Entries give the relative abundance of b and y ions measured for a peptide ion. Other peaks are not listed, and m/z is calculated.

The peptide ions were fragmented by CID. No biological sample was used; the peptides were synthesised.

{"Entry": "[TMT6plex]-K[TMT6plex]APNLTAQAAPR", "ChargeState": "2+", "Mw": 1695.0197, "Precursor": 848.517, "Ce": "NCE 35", "ms2": [[272.17,4.0,"y(2)"],[343.21,3.0,"y(3)"],[414.25,5.0,"y(4)"],[542.30,13.0,"y(5)"],[577.87,14.0,"b(7)++"],[587.43,91.0,"b(1)"],[613.34,9.0,"y(6)"],[641.90,64.0,"b(8)++"],[658.47,52.0,"b(2)"],[677.42,73.0,"b(9)++"],[712.93,57.0,"b(10)++"],[714.39,11.0,"y(7)"],[755.52,1.0,"b(3)"],[761.46,10.0,"b(11)++"],[827.47,15.0,"y(8)"],[869.56,8.0,"b(4)"],[941.52,3.0,"y(9)"],[982.64,8.0,"b(5)"],[1038.57,100.0,"y(10)"],[1083.69,8.0,"b(6)"],[1109.61,91.0,"y(11)"],[1154.73,10.0,"b(7)"],[1282.79,12.0,"b(8)"],[1353.83,16.0,"b(9)"],[1424.86,27.0,"b(10)"],[1521.92,9.0,"b(11)"]]}

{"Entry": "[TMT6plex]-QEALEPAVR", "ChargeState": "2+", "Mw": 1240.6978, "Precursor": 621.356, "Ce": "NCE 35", "ms2": [[175.12,2.0,"y(1)"],[274.19,1.0,"y(2)"],[358.23,11.0,"b(1)"],[442.28,93.0,"y(4)"],[487.27,20.0,"b(2)"],[558.31,15.0,"b(3)"],[571.32,5.0,"y(5)"],[671.39,22.0,"b(4)"],[684.40,5.0,"y(6)"],[755.44,21.0,"y(7)"],[800.44,100.0,"b(5)"],[884.48,16.0,"y(8)"],[897.49,1.0,"b(6)"],[968.53,12.0,"b(7)"],[1067.59,11.0,"b(8)"]]}

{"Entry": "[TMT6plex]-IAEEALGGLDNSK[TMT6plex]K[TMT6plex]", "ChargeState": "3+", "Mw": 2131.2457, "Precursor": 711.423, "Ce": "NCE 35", "ms2": [[343.25,12.0,"b(1)"],[367.27,2.0,"y(2)++"],[376.28,10.0,"y(1)"],[410.79,11.0,"y(3)++"],[414.29,6.0,"b(2)"],[467.81,100.0,"y(4)++"],[525.32,5.0,"y(5)++"],[543.33,14.0,"b(3)"],[581.86,4.0,"y(6)++"],[610.37,8.0,"y(7)++"],[638.88,21.0,"y(8)++"],[672.38,19.0,"b(4)"],[695.43,16.0,"y(9)++"],[730.95,24.0,"y(10)++"],[733.53,4.0,"y(2)"],[743.41,19.0,"b(5)"],[795.47,18.0,"y(11)++"],[820.57,5.0,"y(3)"],[856.50,16.0,"b(6)"],[859.99,15.0,"y(12)++"],[879.00,10.0,"b(13)++"],[895.51,60.0,"y(13)++"],[913.52,7.0,"b(7)"],[934.61,8.0,"y(4)"],[970.54,10.0,"b(8)"],[1049.64,6.0,"y(5)"],[1083.62,4.0,"b(9)"],[1162.72,1.0,"y(6)"],[1198.65,27.0,"b(10)"],[1219.74,2.0,"y(7)"],[1276.76,6.0,"y(8)"],[1312.69,1.0,"b(11)"],[1389.85,1.0,"y(9)"],[1399.73,1.0,"b(12)"]]}

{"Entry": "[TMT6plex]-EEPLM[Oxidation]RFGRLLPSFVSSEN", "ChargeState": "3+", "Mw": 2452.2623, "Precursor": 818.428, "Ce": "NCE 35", "ms2": [[488.26,100.0,"b(2)"],[681.36,33.3,"b(9)++"],[794.45,33.3,"b(11)++"],[983.51,66.7,"y(17)++"],[1001.53,33.3,"b(6)"]]}